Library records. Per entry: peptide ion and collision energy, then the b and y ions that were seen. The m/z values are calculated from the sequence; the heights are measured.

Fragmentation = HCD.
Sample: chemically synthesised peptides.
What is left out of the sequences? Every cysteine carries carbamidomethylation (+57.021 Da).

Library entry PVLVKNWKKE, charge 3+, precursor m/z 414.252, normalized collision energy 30
```text
148.060|27.0 <y1>
197.128|56.0 <b2>
276.155|45.0 <y2>
295.668|4.0 <y4^2>
310.213|36.0 <b3>
326.213|3.0 <b6^2>
352.690|8.0 <y5^2>
404.250|20.0 <y3>
416.737|38.0 <y6^2>
466.272|44.0 <y7^2>
483.300|3.0 <b8^2>
522.814|100.0 <y8^2>
547.348|2.0 <b9^2>
572.348|62.0 <y9^2>
590.330|20.0 <y4>
651.419|2.0 <b6>
704.373|27.0 <y5>
832.468|32.0 <y6>
931.536|17.0 <y7>
1044.620|2.0 <y8>
```

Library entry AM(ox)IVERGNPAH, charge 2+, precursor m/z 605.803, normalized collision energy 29
```text
156.077|100.0 <y1>
219.080|16.9 <b2>
227.114|2.4 <y2>
324.167|19.3 <y3>
332.164|6.0 <b3>
431.232|1.2 <b4>
440.225|2.4 <y8^2>
444.224|13.3 <b8^2>
492.750|3.6 <b9^2>
495.231|2.4 <y5>
496.767|6.0 <y9^2>
528.269|3.6 <b10^2>
570.285|4.8 <y10^2>
651.332|3.6 <y6>
780.375|7.2 <y7>
879.443|9.6 <y8>
887.440|24.1 <b8>
984.493|1.2 <b9>
992.527|20.5 <y9>
1055.530|47.0 <b10>
```

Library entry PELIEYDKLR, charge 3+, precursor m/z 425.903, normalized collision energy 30
```text
175.119|24.0 <y1>
208.653|6.0 <y3^2>
227.103|46.0 <b2>
266.166|6.0 <y4^2>
288.203|28.0 <y2>
340.187|48.0 <b3>
347.698|22.0 <y5^2>
412.219|14.0 <y6^2>
416.298|59.0 <y3>
453.271|18.0 <b4>
468.761|31.0 <y7^2>
525.303|22.0 <y8^2>
531.325|66.0 <y4>
582.313|15.0 <b5>
589.824|21.0 <y9^2>
694.388|69.0 <y5>
823.431|100.0 <y6>
936.515|36.0 <y7>
```

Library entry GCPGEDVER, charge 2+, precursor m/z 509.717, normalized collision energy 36
```text
175.119|23.0 <y1>
218.059|16.0 <b2>
304.162|3.0 <y2>
401.190|34.0 <y7^2>
403.230|21.0 <y3>
518.257|12.0 <y4>
647.299|9.0 <y5>
704.321|49.0 <y6>
801.374|100.0 <y7>
```

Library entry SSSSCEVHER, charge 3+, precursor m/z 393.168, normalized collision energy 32
```text
175.071|53.0 <b2>
175.119|79.0 <y1>
221.114|17.0 <y3^2>
270.648|11.0 <y4^2>
304.162|42.0 <y2>
335.169|3.0 <y5^2>
415.185|55.0 <y6^2>
441.220|100.0 <y3>
458.701|45.0 <y7^2>
502.217|22.0 <y8^2>
540.289|85.0 <y4>
545.733|3.0 <y9^2>
669.331|84.0 <y5>
829.362|53.0 <y6>
916.394|19.0 <y7>
```

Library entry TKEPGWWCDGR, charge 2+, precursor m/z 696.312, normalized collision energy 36
```text
175.119|6.0 <y1>
230.150|29.0 <b2>
232.140|46.0 <y2>
347.167|5.0 <y3>
359.193|34.0 <b3>
507.198|14.0 <y4>
517.219|10.0 <y8^2>
693.277|25.0 <y5>
879.357|8.0 <y6>
936.378|20.0 <y7>
1033.431|100.0 <y8>
1162.474|17.0 <y9>
```

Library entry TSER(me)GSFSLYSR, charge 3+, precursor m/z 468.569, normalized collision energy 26
```text
175.119|4.0 <y1>
189.087|7.0 <b2>
213.111|4.0 <y3^2>
262.151|17.0 <y2>
269.653|8.0 <y4^2>
313.169|2.0 <y5^2>
316.654|3.0 <b6^2>
390.188|2.0 <b7^2>
425.214|100.0 <y3>
433.704|7.0 <b8^2>
490.246|2.0 <b9^2>
538.298|46.0 <y4>
543.788|8.0 <y9^2>
545.268|2.0 <b5>
608.309|52.0 <y10^2>
625.330|54.0 <y5>
632.300|17.0 <b6>
651.826|68.0 <y11^2>
772.399|6.0 <y6>
779.368|20.0 <b7>
866.400|27.0 <b8>
979.484|7.0 <b9>
```

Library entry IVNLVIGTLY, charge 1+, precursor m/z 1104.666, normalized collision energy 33
```text
213.160|13.0 <b2>
295.165|2.0 <y2>
327.203|100.0 <b3>
440.287|65.0 <b4>
539.355|24.0 <b5>
566.318|2.0 <y5>
652.439|5.0 <b6>
810.508|2.0 <b8>
```

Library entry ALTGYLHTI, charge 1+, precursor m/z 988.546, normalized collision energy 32
```text
185.128|4.0 <b2>
233.150|6.0 <y2>
286.176|5.0 <b3>
343.198|10.0 <b4>
370.208|100.0 <y3>
483.293|17.0 <y4>
506.261|51.0 <b5>
619.345|26.0 <b6>
646.356|4.0 <y5>
703.377|11.0 <y6>
756.404|68.0 <b7>
804.425|13.0 <y7>
857.452|44.0 <b8>
```

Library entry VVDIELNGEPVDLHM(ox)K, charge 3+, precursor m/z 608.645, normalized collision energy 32
```text
147.113|8.0 <y1>
199.144|59.0 <b2>
294.148|18.0 <y2>
314.171|50.0 <b3>
330.163|4.0 <y5^2>
427.255|5.0 <b4>
428.223|38.0 <y7^2>
431.207|25.0 <y3>
521.255|3.0 <y9^2>
544.291|19.0 <y4>
556.298|10.0 <b5>
578.277|7.0 <y10^2>
634.819|11.0 <y11^2>
659.318|24.0 <y5>
669.382|3.0 <b6>
699.340|9.0 <y12^2>
755.882|5.0 <y13^2>
758.387|8.0 <y6>
783.425|1.0 <b7>
813.396|12.0 <y14^2>
839.411|1.0 <b15^2>
840.446|4.0 <b8>
855.439|100.0 <y7>
862.930|2.0 <y15^2>
984.482|5.0 <y8>
1041.503|23.0 <y9>
1155.546|20.0 <y10>
1268.630|6.0 <y11>
1397.673|2.0 <y12>
```